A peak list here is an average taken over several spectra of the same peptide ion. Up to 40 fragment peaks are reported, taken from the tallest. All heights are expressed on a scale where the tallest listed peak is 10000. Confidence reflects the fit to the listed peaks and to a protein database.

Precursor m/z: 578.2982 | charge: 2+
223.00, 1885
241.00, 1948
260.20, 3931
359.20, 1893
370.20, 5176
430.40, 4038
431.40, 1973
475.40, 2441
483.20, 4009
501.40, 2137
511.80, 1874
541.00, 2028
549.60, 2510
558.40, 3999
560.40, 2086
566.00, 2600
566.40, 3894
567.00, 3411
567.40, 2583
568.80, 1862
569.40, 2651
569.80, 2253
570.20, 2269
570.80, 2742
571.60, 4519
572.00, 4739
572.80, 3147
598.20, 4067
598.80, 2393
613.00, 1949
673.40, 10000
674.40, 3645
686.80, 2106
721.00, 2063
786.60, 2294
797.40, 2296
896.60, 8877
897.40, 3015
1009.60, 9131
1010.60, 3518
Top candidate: Q(-17.03)EELDQAVIK (prob. 99%)
Intensity explained: 48%; Bond coverage: 8 of 9
Fragment matches: [(223.00, "b2-H2O"), (241.00, "b2"), (260.20, "y2"), (359.20, "y3"), (370.20, "b3"), (430.40, "y4"), (483.20, "b4"), (558.40, "y5"), (569.40, "p-H2O++"), (598.20, "b5"), (673.40, "y6"), (674.40, "y6 isotope"), (786.60, "y7"), (797.40, "b7"), (1009.60, "b9"), (1010.60, "b9 isotope")]

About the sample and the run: The sample was prepared from Danio rerio. Fragmentation method: CID. The fragment scans are low resolution (about ±0.5 m/z).